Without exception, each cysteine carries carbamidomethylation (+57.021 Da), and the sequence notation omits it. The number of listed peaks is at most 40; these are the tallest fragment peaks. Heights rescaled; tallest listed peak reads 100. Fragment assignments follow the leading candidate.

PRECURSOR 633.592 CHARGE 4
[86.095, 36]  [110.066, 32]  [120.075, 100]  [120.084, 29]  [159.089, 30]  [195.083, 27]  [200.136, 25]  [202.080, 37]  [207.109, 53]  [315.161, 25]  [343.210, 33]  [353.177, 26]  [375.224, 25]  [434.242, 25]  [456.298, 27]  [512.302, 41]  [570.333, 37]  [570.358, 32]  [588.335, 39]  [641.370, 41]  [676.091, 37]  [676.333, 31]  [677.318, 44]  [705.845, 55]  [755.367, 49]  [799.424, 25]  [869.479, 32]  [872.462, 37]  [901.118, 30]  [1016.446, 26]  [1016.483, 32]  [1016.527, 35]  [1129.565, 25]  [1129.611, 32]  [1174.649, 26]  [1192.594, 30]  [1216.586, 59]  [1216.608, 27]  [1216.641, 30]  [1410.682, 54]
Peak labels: y3 +APR (343.210), y5 +NL (570.333), y6 +A (641.370), y8 +DL (869.479), y16-H2O²⁺ (872.462), b3-H2O (353.177), immonium L/I (86.095)
Interpretation: EQLEAAKPEPVIEEVDLANLAPR
ID confidence: weak
Precursor neutral mass: 2530.339 Da

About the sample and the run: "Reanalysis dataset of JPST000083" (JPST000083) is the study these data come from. Sample from Homo sapiens. Sample conditions: strain: 414C2 induced pluripotent stem cell line; material: cells. The peptides come from proteins digested with trypsin. Spectrometer: TripleTOF 5600.